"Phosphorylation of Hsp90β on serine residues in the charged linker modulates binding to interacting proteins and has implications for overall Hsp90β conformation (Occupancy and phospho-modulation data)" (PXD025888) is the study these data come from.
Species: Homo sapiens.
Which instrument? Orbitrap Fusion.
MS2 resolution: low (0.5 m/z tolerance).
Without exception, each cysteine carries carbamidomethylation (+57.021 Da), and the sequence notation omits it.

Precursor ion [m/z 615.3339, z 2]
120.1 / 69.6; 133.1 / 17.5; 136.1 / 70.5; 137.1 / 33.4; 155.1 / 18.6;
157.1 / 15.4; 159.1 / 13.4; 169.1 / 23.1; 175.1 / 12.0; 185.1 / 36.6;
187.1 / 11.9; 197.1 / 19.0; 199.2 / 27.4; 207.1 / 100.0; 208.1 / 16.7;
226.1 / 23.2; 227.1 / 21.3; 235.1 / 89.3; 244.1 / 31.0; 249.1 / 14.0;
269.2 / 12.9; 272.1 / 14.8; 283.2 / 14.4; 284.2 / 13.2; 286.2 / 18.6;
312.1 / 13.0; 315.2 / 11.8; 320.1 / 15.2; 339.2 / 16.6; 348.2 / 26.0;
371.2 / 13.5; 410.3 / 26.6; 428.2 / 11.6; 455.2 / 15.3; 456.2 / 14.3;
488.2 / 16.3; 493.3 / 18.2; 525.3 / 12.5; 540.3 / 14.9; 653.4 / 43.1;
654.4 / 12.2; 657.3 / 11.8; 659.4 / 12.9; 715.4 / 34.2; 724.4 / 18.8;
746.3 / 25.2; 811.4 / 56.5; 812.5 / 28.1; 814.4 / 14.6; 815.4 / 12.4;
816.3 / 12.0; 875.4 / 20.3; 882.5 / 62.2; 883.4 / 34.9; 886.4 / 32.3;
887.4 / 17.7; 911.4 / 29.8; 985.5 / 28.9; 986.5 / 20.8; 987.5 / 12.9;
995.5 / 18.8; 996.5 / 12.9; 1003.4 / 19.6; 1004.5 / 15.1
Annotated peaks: 136.1 [Imm-Y], 155.1 [y1], 207.1 [a2], 226.1 [y2], 235.1 [b2], 320.1 [a3], 339.2 [y3], 348.2 [b3], 410.3 [y4], 488.2 [b5-H2O], 525.3 [y5], 653.4 [y7], 654.4 [y7 isotope], 724.4 [y8], 811.4 [y9], 812.5 [y9 isotope], 882.5 [y10], 883.4 [y10 isotope], 995.5 [y11], 996.5 [y11 isotope]
Possible sequences:
* AYIASAGADALAK(+8), probability 0.99
Elemental formula: C48[13C]6H88N12[15N]2O18 | Precursor error: -0.9 ppm | Explained intensity: 45% | Protein: Striatin-3 (STRN3, Q13033) | Residues: 782-794 | Protein's organism: Homo sapiens | Residues the ladder does not order: A1-Y2, G7-A8